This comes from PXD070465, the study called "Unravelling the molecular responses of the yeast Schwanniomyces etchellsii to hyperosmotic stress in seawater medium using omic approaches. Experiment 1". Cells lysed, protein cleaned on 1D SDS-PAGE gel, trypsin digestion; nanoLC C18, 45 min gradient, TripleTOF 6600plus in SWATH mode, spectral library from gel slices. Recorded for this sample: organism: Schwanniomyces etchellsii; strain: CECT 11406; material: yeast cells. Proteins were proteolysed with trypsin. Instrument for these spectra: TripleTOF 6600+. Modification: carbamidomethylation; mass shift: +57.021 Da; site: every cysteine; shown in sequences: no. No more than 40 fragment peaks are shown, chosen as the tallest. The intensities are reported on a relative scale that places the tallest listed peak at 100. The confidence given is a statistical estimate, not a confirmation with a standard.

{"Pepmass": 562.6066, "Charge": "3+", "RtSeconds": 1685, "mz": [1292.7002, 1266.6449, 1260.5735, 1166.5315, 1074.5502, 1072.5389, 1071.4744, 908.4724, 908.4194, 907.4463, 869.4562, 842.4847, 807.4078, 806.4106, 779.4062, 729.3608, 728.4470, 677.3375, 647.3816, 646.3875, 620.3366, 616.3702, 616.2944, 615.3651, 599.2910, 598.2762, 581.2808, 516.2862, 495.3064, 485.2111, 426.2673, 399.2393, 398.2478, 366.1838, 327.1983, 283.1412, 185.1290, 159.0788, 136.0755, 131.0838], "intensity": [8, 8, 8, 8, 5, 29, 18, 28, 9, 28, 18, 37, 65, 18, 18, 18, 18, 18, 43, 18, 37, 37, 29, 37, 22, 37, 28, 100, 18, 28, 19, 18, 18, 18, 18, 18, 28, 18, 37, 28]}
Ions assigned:
ion	m/z
a2	131.0838
Imm-Y	136.0755
b2	159.0788
b6-18	598.2762
b6	616.2944
y6	646.3875
y7	806.4106
y8	907.4463
y11-18	1266.6449
Peptide candidates:
- SAQDTLYTCIDSALK, fairly confident, 90%
Mods: only the fixed ones; Chemical formula: C71H116N18O27S; Share of listed intensity explained: 22%; Backbone bonds with an ion: 5 of 14; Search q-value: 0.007; Observed mass: 1684.798 Da; Order not shown by the fragments: S1-A2, Q3-L6, I10-K15